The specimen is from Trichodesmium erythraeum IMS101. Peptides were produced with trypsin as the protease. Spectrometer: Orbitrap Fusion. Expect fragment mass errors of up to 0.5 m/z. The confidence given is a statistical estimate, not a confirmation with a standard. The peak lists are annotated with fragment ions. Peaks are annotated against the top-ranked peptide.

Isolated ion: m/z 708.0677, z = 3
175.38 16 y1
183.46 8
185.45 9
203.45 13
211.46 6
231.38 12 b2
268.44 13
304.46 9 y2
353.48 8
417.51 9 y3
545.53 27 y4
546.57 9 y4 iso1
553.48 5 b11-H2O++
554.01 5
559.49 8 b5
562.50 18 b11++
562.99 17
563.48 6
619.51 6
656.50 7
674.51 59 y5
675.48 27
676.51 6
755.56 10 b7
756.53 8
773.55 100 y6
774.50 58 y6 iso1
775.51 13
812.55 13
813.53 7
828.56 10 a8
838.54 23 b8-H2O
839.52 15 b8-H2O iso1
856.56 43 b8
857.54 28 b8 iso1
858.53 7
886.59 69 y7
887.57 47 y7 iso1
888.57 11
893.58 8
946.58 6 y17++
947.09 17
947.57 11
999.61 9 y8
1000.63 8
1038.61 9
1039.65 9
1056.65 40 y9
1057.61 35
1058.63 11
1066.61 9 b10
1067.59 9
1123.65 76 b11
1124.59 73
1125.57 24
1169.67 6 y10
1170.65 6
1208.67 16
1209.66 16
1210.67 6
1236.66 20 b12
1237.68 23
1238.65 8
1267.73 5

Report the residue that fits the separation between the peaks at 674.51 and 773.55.
Taking the difference yields 99.04, in agreement with valine (V), residue mass 99.07.

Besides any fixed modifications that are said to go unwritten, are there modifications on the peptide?
Nope.

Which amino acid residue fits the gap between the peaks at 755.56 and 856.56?
The gap equals 101.00 and corresponds to threonine (T), which has a residue mass of 101.05.

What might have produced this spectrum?
TETARPVTPLGILVEQLER (prob. 99%)

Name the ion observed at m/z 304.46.
The ion y2 gives the peak at m/z 304.46; it corresponds to the last 2 residues (ER), charge 1+.

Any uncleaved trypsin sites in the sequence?
No missed cleavages.

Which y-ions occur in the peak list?
y1, y2, y3, y4, y5, y6, y7, y8, y9, y10 and y17.

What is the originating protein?
Caffeoyl-CoA O-methyltransferase (Tery_2976, Q110E0), residues 7 to 25.